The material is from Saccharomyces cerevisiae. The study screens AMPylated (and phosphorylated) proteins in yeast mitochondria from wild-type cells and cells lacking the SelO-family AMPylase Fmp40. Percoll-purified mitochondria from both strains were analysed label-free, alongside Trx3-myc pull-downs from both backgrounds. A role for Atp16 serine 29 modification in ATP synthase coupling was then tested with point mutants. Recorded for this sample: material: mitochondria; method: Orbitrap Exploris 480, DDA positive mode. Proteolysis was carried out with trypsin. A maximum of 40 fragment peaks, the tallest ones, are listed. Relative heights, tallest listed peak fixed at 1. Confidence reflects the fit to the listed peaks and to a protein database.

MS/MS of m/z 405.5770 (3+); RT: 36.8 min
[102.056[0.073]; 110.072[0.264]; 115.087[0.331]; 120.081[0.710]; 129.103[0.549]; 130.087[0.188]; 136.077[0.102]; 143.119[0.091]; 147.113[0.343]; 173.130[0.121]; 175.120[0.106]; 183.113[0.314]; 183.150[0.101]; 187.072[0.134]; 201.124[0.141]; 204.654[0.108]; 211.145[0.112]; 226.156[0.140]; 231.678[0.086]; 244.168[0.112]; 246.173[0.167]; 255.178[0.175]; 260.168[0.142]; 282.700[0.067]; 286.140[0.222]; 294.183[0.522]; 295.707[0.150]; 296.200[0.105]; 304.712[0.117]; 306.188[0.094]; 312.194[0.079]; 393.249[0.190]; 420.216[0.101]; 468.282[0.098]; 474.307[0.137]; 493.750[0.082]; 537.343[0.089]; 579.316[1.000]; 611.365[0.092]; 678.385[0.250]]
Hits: {"PKPLTVGEVFK": "firm"}
Modified residues: none
Monoisotopic mass: 1213.7071 Da
Error: +1.7 ppm
Explained intensity: 69%
Bond coverage: 6 of 10
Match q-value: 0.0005
Protein's organism: Saccharomyces cerevisiae
Stretches of unproven order: P1-K2, P3-T5, G7-E8
Interpreted peaks: 102.056 [immonium E]; 120.081 [immonium F]; 129.103 [y1-H2O+]; 130.087 [y1-NH3+]; 147.113 [y1+]; 173.130 [int TV-CO]; 183.113 [int TV-H2O]; 183.150 [int PL-CO]; 187.072 [int GE]; 201.124 [int TV]; 211.145 [int PL]; 226.156 [b2+]; 260.168 [b5-H2O++]; 286.140 [int VGE]; 294.183 [y2+]; 312.194 [int PLT]; 393.249 [y3+]; 468.282 [int PLTVG]; 537.343 [b5+]; 579.316 [y5+]; 678.385 [y6+]